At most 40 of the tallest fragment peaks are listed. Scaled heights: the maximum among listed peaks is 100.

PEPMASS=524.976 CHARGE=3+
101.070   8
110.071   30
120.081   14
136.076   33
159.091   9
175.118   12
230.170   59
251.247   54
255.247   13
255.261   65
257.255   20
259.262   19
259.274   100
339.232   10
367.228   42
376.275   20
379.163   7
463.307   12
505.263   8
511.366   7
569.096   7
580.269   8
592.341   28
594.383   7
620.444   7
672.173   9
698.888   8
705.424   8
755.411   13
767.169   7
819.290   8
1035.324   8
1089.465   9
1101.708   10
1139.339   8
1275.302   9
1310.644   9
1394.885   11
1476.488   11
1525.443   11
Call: [+229.1629]-HPQLIYESK[+229.1629]
P(correct): 50%
Competing matches: [+229.1629]-HPQLLYESK[+229.1629] [50%]
Neutral mass: 1571.906 Da
Interpreted peaks (top candidate):
- 101.070: immonium Q
- 110.071: immonium H
- 136.076: immonium Y
- 230.170: cleaved tag
- 339.232: a1
- 367.228: b1
- 376.275: y1
- 463.307: y2
- 592.341: b3
- 705.424: b4
- 755.411: y4

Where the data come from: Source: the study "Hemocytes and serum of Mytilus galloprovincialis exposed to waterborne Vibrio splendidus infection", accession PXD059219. The material is from Mytilus galloprovincialis. Mediterranean mussels were challenged with waterborne Vibrio splendidus for 24 hours and hemolymph proteomes were compared with unchallenged controls. Hemocytes and serum were analysed separately, each as a TMT 10-plex of 5 control and 5 infected pools, fractionated into 8 high-pH fractions. The sample: run type: fraction series; material: hemocytes; tmt mix: 5 control and 5 Vibrio splendidus infected pools; fraction: high pH fraction 6. Peptides were produced with trypsin as the protease. Run on LTQ Orbitrap Elite.